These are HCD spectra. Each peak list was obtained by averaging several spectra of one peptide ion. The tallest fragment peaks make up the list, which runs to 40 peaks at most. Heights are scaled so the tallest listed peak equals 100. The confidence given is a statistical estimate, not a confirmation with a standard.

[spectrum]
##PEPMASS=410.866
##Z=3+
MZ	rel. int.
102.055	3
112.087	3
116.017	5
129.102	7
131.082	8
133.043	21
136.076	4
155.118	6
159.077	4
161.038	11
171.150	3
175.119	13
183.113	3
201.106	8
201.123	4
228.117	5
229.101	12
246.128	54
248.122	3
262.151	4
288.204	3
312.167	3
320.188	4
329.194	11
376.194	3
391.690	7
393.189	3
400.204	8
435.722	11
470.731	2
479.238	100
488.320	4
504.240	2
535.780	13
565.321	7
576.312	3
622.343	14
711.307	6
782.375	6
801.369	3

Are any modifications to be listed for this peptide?
Yes, this peptide carries carbamidomethylation on C1 and carbamidomethylation on C5.

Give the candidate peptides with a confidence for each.
C(cam)ISAC(cam)GPRPGR
Estimated probability: 0.99

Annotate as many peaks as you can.
479.238 y(9)^2+; 246.128 a(2); 133.043 a(1); 622.343 y(6)-NH3; 175.119 y(1); 535.780 y(10)^2+; 329.194 y(3); 435.722 y(8)^2+; 400.204 y(7)^2+; 131.082 internal SA-CO; 391.690 y(7)-NH3^2+; 565.321 y(5)-NH3; 782.375 y(7)-NH3; 320.188 y(6)^2+; 159.077 internal SA; 201.123 internal IS; 183.113 internal IS-H2O; 112.087 R-NH3 immonium; 312.167 y(3)-NH3